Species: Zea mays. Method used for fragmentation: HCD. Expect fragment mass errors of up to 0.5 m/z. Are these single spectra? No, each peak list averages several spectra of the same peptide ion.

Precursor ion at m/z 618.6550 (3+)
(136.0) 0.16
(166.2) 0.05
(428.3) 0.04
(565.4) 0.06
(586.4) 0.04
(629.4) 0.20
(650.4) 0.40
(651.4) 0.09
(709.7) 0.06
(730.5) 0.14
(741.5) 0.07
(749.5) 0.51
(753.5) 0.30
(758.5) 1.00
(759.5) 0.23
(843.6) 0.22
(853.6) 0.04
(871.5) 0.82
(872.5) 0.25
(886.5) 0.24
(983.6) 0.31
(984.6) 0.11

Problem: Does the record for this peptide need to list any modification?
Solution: Negative.

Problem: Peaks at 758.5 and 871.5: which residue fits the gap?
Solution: Observed difference: 113.0. Matching residue: leucine or isoleucine (L/I). Residue mass: 113.1.

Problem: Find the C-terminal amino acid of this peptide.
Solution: R, that is, arginine.

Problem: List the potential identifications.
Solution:
  RLETEEIPHVVNDFR [99%]

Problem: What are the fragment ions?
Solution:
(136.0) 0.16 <b2^2>
(166.2) 0.05 <?>
(428.3) 0.04 <?>
(565.4) 0.06 <?>
(586.4) 0.04 <?>
(629.4) 0.20 <b5>
(650.4) 0.40 <y5>
(651.4) 0.09 <y5 M+1>
(709.7) 0.06 <b12^2>
(730.5) 0.14 <a6>
(741.5) 0.07 <b6-NH3>
(749.5) 0.51 <y6>
(753.5) 0.30 <?>
(758.5) 1.00 <b6>
(759.5) 0.23 <b6 M+1>
(843.6) 0.22 <a7>
(853.6) 0.04 <b7-H2O>
(871.5) 0.82 <b7>
(872.5) 0.25 <b7 M+1>
(886.5) 0.24 <y7>
(983.6) 0.31 <y8>
(984.6) 0.11 <y8 M+1>